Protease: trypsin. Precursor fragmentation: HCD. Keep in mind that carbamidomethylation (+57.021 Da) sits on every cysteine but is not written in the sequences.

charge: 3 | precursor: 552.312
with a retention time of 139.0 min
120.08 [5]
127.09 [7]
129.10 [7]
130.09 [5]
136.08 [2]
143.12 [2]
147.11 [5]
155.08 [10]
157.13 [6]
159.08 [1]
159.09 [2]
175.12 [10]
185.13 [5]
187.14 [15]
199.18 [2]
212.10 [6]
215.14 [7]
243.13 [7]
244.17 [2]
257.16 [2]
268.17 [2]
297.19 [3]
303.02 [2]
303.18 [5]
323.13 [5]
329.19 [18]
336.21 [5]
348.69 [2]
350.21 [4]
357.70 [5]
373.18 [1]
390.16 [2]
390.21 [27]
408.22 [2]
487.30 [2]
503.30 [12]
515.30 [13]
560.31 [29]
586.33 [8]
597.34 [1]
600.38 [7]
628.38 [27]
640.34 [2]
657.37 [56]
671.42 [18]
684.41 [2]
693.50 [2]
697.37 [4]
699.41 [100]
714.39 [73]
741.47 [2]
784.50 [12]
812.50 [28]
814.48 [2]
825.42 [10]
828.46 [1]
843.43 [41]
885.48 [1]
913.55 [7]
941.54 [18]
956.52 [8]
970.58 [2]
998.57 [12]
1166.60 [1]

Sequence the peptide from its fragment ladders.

The neutral mass calculated from the precursor m/z 552.312 and charge 3+ is 1653.914 Da.

Start at 19.018 (water plus a proton) and follow the y series from the C-terminus:
y1 175.12: +156.10 = R
y2 303.18: +128.06 = Q
y3 390.21: +87.03 = S
y4 503.30: +113.09 = L/I
y5 560.31: +57.01 = G
y6 657.37: +97.06 = P
y7 714.39: +57.02 = G
y8 843.43: +129.04 = E
y9 956.52: +113.09 = L/I
From the last y ion to the whole peptide (MH+): 698.40 = an open gap

Beginning at a proton (1.007), read the b ions from the N-terminus:
b ion 515.30: +514.29 = an open gap
b ion 628.38: +113.08 = L/I
b ion 699.41: +71.03 = A
b ion 812.50: +113.09 = L/I
b ion 941.54: +129.04 = E
b ion 998.57: +57.03 = G

That gives [514.29]LALEGPGLSQR; these steps do not settle the rest. L stands for leucine or isoleucine, which have the same mass.

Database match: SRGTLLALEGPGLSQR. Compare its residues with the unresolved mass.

The gap of 514.29 is SRGTL, calculated 514.286.
Its calculated mass is 1653.916 Da, and the precursor gives 1653.914.

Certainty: very high, 99%
Fragment ions:
mz,ion
127.09,int(GP-CO)
155.08,int(GP)
157.13,int(LA-CO)
159.08,int(GT)
175.12,y1+
185.13,int(LA)
187.14,int(TL-CO)
212.10,int(GPG)
215.14,int(TL)
243.13,int(LE)
268.17,int(PGL)
303.18,y2+
329.19,y6++
348.69,y7-H2O++
350.21,b7++
357.70,y7++
373.18,y3-NH3+
390.21,y3+
487.30,a5+
503.30,y4+
515.30,b5+
560.31,y5+
600.38,a6+
628.38,b6+
640.34,y6-NH3+
657.37,y6+
671.42,a7+
697.37,y7-NH3+
699.41,b7+
714.39,y7+
784.50,a8+
812.50,b8+
825.42,y8-H2O+
843.43,y8+
913.55,a9+
941.54,b9+
956.52,y9+
998.57,b10+